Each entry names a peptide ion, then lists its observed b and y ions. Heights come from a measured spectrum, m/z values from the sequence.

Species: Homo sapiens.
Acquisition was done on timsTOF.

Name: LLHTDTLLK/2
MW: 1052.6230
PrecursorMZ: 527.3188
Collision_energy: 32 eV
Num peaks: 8
364.234 89 b3
580.309 70 b5
589.356 69 y5
681.357 100 b6
690.403 26 y6
794.441 20 b7
827.462 34 y7
940.546 36 y8

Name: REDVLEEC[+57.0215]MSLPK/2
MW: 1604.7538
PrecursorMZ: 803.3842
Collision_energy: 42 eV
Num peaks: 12
244.166 93 y2
286.151 100 b2
401.178 64 b3
444.282 61 y4
613.330 27 b5
735.353 56 y6
742.373 56 b6
864.395 40 y7
871.416 21 b7
1162.487 78 b9
1249.519 9 b10
1362.603 68 b11

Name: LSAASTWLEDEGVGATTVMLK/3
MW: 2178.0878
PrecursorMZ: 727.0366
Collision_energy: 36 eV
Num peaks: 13
260.197 22 y2
346.704 100 y6++
430.230 38 b5
531.277 89 b6
692.401 44 y6
717.357 28 b7
763.438 62 y7
820.460 50 y8
830.441 71 b8
919.528 28 y9
976.550 10 y10
1074.510 39 b10
1260.574 65 b12